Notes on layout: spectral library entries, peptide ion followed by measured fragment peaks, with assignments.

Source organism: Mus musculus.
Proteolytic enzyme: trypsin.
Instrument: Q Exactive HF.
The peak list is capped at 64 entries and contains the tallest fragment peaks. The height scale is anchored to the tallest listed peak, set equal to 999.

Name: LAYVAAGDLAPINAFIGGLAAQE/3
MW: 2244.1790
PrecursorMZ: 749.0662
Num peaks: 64
101.071 169 Q immonium
102.055 109 E immonium
115.087 121 int. AA-CO
120.081 776 F immonium
130.050 187 y1-H2O+
136.076 999 Y immonium
143.082 199 int. AA
148.060 463 y1+
157.134 168 a2+
158.092 119 int. NA-CO
171.113 141 int. VA
183.076 117
183.150 378 int. PI-CO
185.129 368 b2+
186.087 69 int. NA
200.103 443 int. AQ
211.144 333 int. PI
228.134 331 int. IN
235.109 125 int. AY
235.144 254 int. YV-CO
241.082 309
242.151 137 int. VAA
256.166 164 int. LAA
258.109 921 y2-H2O+
259.090 589 y2-NH3+
263.139 139 int. YV
271.177 152
276.119 330 y2+
299.171 401 int. INA
303.170 203
315.131 132 int. AAGD
325.187 999 int. PIN
330.129 181 y3-NH3+
333.156 189 int. NAF
334.177 268 int. AYV
342.214 260
347.157 108 y3+
348.192 601 b3+
367.234 72
370.207 238
396.225 610 int. APIN
405.212 181 int. AYVA
410.203 215
419.267 142 a4+
428.216 133
446.242 140 int. INAF
447.257 205 b4+
467.262 74
473.275 168
476.251 70
481.243 132
498.268 158
499.259 69
518.298 233 b5+
543.290 209 int. PINAF
544.310 74
589.330 200 b6+
743.375 99 b8-H2O+
752.392 100
761.384 451 b8+
823.439 187
874.470 258 b9+
894.470 205
945.504 377 b10+
Chance of being right: 99%

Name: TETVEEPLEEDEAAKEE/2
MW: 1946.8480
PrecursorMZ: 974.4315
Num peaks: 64
101.072 56
129.102 460
140.071 136
148.060 64 y1+
155.118 57
167.082 55
168.066 79
173.129 438
183.113 71
183.150 147
185.093 68
195.077 740
200.140 66
201.124 386
203.103 504 a2+
211.146 56
213.087 273 b2-H2O+
215.138 65
215.731 144
229.119 161
231.098 999 b2+
240.133 58
241.083 215
243.135 123
245.077 50
259.092 345 y2-H2O+
266.150 48
270.107 51
278.117 47
288.120 48
294.145 56
296.123 121
302.120 61
312.155 181 int. ETV-H2O
314.135 986 b3-H2O+
316.115 70 int. DEA
324.117 49
330.168 168 int. ETV
332.145 464 b3+
340.186 204 int. EPL
342.129 131
358.162 70 int. VEE
372.176 55 int. LEE
385.209 160
395.191 586
405.201 228 y3+
413.205 188 b4-H2O+
423.186 539
469.232 76 int. EEPL
476.237 62 y4+
508.275 60
511.245 54
536.272 161
540.272 49
542.247 92 b5-H2O+
547.273 68 y5+
584.257 182 int. PLEED
713.303 76 int. PLEEDE
784.336 58
791.348 72 y7+
1094.475 63
1259.575 399 y11+
1341.201 62
1765.649 73
Chance of being right: 99%

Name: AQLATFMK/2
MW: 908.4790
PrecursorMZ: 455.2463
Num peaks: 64
101.071 64 Q immonium
110.072 277
120.081 999 F immonium
129.102 794 y1-H2O+
130.087 315 y1-NH3+
136.076 323
141.102 112
147.113 457 y1+
148.060 69
157.133 117
160.043 112
166.050 242
170.060 121
171.113 123
173.129 680
175.119 361
183.077 452 b2-NH3+
183.149 67
185.129 79
185.165 148
187.108 131
197.129 151
199.180 132
200.103 489 b2+
201.124 244
216.153 77
217.135 60
221.130 77
228.135 61
230.152 45
233.166 42
242.152 72
245.114 154
249.123 84
257.124 79
260.143 53 y2-H2O+
261.157 43
265.165 81
267.111 76
268.167 189 int. LAT-H2O
278.153 278 y2+
285.228 153
286.177 65 int. LAT
288.203 136
299.172 64
302.151 209
317.177 208
379.199 92
380.192 65
415.239 54
419.288 67
425.219 175 y3+
436.337 204
449.195 67
479.268 45
523.298 80
526.272 177 y4+
538.292 51
580.307 52
596.261 334
597.307 112 y5+
653.586 50
709.348 205
710.388 285 y6+
Chance of being right: 99%

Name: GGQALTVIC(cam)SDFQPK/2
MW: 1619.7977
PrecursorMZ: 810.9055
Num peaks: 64
101.071 699 Q immonium
110.072 193
115.051 170 b2+
120.081 697 F immonium
129.067 147
129.102 465 y1-H2O+
130.087 160 y1-NH3+
132.077 152
136.076 319
147.113 332 y1+
148.061 187
155.082 144
157.134 291
173.129 263
175.120 213
185.128 280
186.089 175
187.145 121
197.129 174
200.104 77
201.124 210
210.027 76
217.262 80
226.156 204 y2-H2O+
242.151 140
243.109 754 b3+
244.166 999 y2+
245.115 83
247.130 153
254.150 133
265.165 168
268.167 143
269.126 225
274.120 107
276.135 133
286.152 142 a4+
288.134 79
296.198 71
297.121 76 b4-NH3+
311.173 281
314.146 532 b4+
328.116 184
332.126 85
353.183 210
354.217 143 y3-H2O+
355.196 311 y3-NH3+
363.095 257 int. C(cam)SD
365.184 81
382.208 346
397.181 76
399.237 77
482.173 87
496.250 231
510.161 72
519.294 237 y4+
638.229 148
721.353 216 y6+
762.299 134
856.528 163
881.379 235 y7+
994.467 510 y8+
1090.398 93
1093.547 79
1194.577 125 y10+
Chance of being right: 99%